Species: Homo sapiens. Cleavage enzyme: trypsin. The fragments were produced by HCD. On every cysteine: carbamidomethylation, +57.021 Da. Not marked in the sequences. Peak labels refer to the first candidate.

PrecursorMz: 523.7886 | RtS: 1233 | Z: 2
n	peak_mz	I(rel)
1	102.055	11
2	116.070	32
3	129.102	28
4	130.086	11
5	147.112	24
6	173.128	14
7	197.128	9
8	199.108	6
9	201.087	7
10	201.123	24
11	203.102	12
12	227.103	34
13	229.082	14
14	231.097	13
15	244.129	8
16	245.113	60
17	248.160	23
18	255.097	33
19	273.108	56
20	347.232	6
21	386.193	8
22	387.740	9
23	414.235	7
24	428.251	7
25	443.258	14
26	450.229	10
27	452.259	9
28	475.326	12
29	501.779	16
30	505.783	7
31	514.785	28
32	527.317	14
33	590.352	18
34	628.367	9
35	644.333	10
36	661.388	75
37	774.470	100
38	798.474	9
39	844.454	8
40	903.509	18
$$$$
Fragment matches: 147.112 y1, 248.160 y2, 347.232 y3, 475.326 y4, 590.352 y5, 661.388 y6, 774.470 y7, 387.740 y7++, 903.509 y8, 452.259 y8++, 273.108 b2, 386.193 b3, 129.102 y1-H2O, 130.086 y1-NH3, 443.258 y8-H2O++, 255.097 b2-H2O, 116.070 a1, 245.113 a2, 514.785 precursor-H2O++, 173.128 internal VT-CO, 201.123 internal VT, 244.129 internal DK, 414.235 internal ADKV, 428.251 internal LADK, 102.055 imm. E
Proposed sequence: [Acetyl]-TELADKVTK
Est. probability: 99%
Mods: acetylation on the N-terminus
Chemical formula: C45H79N11O17
Monoisotopic mass: 1045.5655 Da
Precursor error: -2.8 ppm
Explained intensity: 78%
Bonds covered: 8 of 8
Taxon: Homo sapiens
Neutral mass: 1045.563 Da
Residues the ladder does not order: none